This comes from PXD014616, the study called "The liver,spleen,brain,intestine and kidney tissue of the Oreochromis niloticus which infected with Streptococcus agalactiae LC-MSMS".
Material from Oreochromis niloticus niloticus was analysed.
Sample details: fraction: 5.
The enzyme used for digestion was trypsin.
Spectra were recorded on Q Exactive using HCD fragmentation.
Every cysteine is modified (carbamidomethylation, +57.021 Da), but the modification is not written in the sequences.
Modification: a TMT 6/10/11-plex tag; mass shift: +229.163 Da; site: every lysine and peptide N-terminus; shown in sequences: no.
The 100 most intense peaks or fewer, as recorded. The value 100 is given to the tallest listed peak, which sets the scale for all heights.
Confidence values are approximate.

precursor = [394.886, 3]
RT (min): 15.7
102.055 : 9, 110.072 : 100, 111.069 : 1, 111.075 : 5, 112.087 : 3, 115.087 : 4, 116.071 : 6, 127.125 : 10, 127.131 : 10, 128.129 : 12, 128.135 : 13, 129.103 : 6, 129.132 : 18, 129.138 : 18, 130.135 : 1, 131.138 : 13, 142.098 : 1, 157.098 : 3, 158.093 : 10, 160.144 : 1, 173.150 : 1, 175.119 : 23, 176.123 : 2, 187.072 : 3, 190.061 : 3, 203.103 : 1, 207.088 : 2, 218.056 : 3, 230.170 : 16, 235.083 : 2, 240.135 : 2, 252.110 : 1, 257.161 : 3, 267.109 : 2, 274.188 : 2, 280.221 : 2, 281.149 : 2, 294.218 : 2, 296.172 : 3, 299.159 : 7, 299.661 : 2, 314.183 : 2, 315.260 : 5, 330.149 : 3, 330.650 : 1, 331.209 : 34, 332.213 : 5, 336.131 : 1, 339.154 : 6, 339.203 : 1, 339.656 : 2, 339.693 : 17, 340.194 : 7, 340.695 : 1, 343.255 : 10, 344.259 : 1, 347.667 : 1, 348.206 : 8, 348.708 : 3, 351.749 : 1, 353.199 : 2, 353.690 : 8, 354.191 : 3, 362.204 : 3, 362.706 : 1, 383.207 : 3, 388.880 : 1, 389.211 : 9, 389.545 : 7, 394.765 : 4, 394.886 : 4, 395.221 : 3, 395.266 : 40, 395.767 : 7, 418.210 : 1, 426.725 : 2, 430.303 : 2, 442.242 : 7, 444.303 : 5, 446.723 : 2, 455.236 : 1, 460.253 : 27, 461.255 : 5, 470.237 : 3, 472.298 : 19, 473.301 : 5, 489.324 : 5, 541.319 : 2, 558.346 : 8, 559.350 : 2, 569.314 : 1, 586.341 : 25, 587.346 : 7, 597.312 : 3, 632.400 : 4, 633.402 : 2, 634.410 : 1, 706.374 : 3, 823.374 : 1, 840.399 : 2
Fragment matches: y1 (175.119) | y2 (274.188) | y3 (331.209) | y4 (460.253) | y5 (597.312) | y5²⁺ (299.159) | y7 (840.399) | b1 (343.255) | b2 (472.298) | b3 (586.341) | b4²⁺ (362.204) | b5²⁺ (426.725) | b6²⁺ (455.236) | y1-NH3 (158.093) | y2-NH3 (257.161) | y3-NH3 (314.183) | y4-H2O (442.242) | y6-NH3²⁺ (347.667) | y7-NH3 (823.374) | b3-NH3 (569.314) | b4-NH3 (706.374) | b4-H2O²⁺ (353.199) | b4-NH3²⁺ (353.690) | b5-NH3²⁺ (418.210) | b6-NH3²⁺ (446.723) | a1 (315.260) | a2 (444.303) | a3 (558.346) | p-H2O³⁺ (388.880) | p-NH3³⁺ (389.211) | p³⁺ (394.886) | internal GV-CO (129.103) | internal GV (157.098) | internal EG (187.072) | internal NH (252.110) | internal HE (267.109) | immonium E (102.055) | immonium H (110.072) | immonium R-NH3 (112.087) | whole tag (230.170) | reporter ion (127.125) | reporter ion (127.131) | reporter ion (128.129) | reporter ion (128.135) | reporter ion (129.132) | reporter ion (129.138) | reporter ion (130.135) | reporter ion (131.138) | immonium H M+1 (111.075) | y1 M+1 (176.123) | y5²⁺ M+1 (299.661) | y3 M+1 (332.213) | b1 M+1 (344.259) | b4-NH3²⁺ M+1 (354.191) | b4²⁺ M+1 (362.706) | p-NH3³⁺ M+1 (389.545) | p³⁺ M+1 (395.221) | y4 M+1 (461.255) | b2 M+1 (473.301) | a3 M+1 (559.350) | b3 M+1 (587.346)
Possible peptides:
* LENHEGVR (0.99)
Mods: only the fixed ones
Bond coverage: 7 of 7
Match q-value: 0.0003
Order not fixed by the main ion series: none